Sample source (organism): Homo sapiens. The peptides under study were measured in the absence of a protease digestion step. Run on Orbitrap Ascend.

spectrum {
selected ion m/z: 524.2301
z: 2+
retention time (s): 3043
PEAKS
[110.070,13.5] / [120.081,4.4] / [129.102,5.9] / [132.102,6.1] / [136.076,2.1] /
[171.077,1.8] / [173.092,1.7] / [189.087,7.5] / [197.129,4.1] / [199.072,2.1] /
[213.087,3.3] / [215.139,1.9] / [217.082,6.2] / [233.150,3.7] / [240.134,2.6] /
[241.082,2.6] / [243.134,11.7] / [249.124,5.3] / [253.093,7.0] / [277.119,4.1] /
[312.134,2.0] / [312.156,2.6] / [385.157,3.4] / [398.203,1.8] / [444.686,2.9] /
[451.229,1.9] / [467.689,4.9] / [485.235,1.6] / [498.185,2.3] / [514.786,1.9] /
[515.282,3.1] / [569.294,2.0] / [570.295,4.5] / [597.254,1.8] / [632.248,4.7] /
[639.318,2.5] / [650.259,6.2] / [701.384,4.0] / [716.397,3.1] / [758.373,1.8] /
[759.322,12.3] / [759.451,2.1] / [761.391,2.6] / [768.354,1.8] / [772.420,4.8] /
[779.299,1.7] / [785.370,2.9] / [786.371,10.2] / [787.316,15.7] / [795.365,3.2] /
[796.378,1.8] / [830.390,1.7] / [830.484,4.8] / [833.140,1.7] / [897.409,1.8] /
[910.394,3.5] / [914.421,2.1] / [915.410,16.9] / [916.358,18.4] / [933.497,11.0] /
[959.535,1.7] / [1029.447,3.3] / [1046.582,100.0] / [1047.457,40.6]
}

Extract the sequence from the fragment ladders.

The neutral mass of the precursor (m/z 524.2301, 2+) is 1046.446 Da.

Here is the y series, read from the C-terminus and starting from water plus a proton (19.018):
y1 132.102: +113.084 = L/I
y3 398.203: +266.101 = maybe E + H; order not shown
y4 485.235: +87.032 = S
y6 795.365: +310.130 = maybe F + Y; order not shown
y7 910.394: +115.029 = D
Beyond the last y ion, up to the whole peptide (MH+): 137.06 = H

b series, N-terminal residue first, counted from a proton (1.007):
b2 253.093: +252.086 = maybe D + H; order not shown
b? 650.259: +397.166 = residues not identified by this step
b? 787.316: +137.057 = H
b? 916.358: +129.042 = E
Difference between MH+ less water and the last b ion: 113.08 = L/I

Together the steps give HD[310.130]SHEL, with each open stretch written as its mass. Mass does not tell L from I, so L stands for either.

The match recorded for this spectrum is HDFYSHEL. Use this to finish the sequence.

FY weighs 310.132, for the gap of 310.130.
Calculated mass 1046.446 Da; observed 1046.446 Da.

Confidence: 99%
Labelled peaks: 110.070 = H immonium, 120.081 = F immonium, 132.102 = y1+, 136.076 = Y immonium, 243.134 = y2-H2O+, 253.093 = b2+, 385.157 = b6-H2O++, 398.203 = y3+, 485.235 = y4+, 632.248 = b5-H2O+, 650.259 = b5+, 759.322 = a6+, 787.316 = b6+, 795.365 = y6+, 910.394 = y7+, 916.358 = b7+, 1047.457 = p+